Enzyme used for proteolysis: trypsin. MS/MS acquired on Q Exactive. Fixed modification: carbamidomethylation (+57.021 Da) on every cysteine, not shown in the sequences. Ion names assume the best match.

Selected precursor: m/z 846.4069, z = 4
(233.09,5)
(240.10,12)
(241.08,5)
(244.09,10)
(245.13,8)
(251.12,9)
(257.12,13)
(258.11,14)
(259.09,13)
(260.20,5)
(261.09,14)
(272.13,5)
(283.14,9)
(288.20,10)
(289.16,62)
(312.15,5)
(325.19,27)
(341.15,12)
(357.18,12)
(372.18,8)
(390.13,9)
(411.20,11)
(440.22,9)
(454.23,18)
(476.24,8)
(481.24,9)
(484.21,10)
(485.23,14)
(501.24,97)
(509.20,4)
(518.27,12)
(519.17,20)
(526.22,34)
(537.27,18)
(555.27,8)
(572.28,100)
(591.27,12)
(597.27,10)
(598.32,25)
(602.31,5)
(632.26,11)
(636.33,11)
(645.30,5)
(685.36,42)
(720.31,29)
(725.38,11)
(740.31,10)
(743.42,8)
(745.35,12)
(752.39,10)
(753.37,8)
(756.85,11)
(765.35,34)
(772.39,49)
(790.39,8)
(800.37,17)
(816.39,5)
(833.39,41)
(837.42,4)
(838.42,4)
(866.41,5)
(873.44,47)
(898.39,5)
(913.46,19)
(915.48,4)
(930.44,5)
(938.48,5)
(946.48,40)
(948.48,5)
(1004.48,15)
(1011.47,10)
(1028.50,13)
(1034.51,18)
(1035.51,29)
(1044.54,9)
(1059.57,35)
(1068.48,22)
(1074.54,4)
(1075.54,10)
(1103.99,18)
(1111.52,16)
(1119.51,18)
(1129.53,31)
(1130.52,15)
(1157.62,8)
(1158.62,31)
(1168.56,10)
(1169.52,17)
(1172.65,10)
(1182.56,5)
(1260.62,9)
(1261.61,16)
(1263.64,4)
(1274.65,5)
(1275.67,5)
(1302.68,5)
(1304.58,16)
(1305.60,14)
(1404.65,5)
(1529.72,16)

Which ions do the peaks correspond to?
233.09 (int(MT)) | 240.10 (int(EQ-18)) | 244.09 (int(QD)) | 251.12 (y4(2+)) | 257.12 (int(QQ)) | 258.11 (int(EQ)) | 272.13 (y2-17) | 283.14 (int(PQG)) | 289.16 (y2) | 325.19 (int(PVQ)) | 357.18 (b3) | 411.20 (int(PQGQ)) | 454.23 (int(PVQE)) | 484.21 (y4-17) | 501.24 (y4) | 526.22 (int(PQGQD)) | 572.28 (y5) | 598.32 (b5) | 756.85 (y14-17(2+)) | 765.35 (y14(2+)) | 772.39 (y7) | 800.37 (b7) | 873.44 (y8) | 913.46 (b8) | 1004.48 (y9) | 1011.47 (b9-17) | 1028.50 (b9) | 1111.52 (b10-18) | 1119.51 (y10) | 1129.53 (b10) | 1304.58 (y12)

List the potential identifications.
- VEQQLSDLDTPVQETVAPQGQDMTSIAPDNR [0.99]